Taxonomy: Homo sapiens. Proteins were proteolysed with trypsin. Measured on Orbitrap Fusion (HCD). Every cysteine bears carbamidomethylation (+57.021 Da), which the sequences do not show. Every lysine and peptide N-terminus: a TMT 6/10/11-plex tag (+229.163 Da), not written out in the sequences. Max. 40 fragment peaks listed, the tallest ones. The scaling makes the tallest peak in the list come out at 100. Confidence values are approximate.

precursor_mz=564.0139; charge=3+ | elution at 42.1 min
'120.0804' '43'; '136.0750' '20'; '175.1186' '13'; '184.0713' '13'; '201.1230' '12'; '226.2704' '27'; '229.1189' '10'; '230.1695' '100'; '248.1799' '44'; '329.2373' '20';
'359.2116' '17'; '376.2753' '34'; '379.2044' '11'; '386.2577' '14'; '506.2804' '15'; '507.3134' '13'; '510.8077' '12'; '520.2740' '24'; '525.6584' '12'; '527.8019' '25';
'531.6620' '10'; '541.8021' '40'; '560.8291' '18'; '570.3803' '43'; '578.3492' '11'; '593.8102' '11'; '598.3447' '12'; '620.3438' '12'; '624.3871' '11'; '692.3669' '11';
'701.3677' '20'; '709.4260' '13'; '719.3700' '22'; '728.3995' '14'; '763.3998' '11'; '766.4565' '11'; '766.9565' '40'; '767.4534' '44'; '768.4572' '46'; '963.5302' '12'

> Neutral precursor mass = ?
A neutral mass of 1689.020 Da follows from (m/z − 1.00728) × 3.

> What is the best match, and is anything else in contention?
EFWAKPKP
Estimated confidence: 99%
Competing matches: n/a

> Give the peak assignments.
120.08	imm. F
230.17	whole tag
359.21	b1
506.28	b2
560.83	b5++
570.38	y3
692.37	b3
763.40	b4

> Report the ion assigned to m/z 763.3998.
Ion: b4. m/z: 763.3998. Corresponds to the first 4 residues (EFWA), charge 1+.

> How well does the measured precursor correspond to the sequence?
Calc. m/z 564.0147, error -1.4 ppm.

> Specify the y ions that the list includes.
y3.